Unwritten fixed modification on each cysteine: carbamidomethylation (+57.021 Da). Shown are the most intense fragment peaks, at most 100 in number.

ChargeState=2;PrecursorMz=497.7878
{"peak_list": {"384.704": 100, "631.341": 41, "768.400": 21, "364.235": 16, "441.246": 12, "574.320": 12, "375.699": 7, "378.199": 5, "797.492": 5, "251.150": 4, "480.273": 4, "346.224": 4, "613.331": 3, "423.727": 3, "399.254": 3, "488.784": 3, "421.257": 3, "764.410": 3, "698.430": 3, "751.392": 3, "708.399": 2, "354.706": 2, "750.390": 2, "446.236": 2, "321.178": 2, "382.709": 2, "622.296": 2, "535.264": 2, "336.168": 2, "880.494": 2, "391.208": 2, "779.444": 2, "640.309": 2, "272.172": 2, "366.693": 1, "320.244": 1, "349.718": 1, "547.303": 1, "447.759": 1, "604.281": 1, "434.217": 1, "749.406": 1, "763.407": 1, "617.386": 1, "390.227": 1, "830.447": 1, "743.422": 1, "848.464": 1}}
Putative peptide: LLHGPVGSSK, 99%
Modified residues: none
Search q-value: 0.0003
Neutral mass: 993.561 Da
Specificity: one end was not made by the enzyme
Order not fixed by the main ion series: P5-V6
Peak labels: internal LH 251.150 | y3 321.178 | b3-H2O 346.224 | b3 364.235 | y8-H2O²⁺ 375.699 | y4 378.199 | y8²⁺ 384.704 | internal HGPV 391.208 | b4 421.257 | y9²⁺ 441.246 | parent-H2O²⁺ 488.784 | y6 574.320 | y7-H2O 613.331 | y7 631.341 | b8-H2O 743.422 | y8-H2O 750.390 | y8 768.400 | b9-H2O 830.447 | b9 848.464

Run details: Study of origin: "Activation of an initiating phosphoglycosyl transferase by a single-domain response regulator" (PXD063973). Origin (species): Myxococcus xanthus DK 1622. Sample conditions: strain: DK1622 background; material: cells. The proteins were cleaved with trypsin. Fragmentation: HCD; instrument: Orbitrap Exploris 480.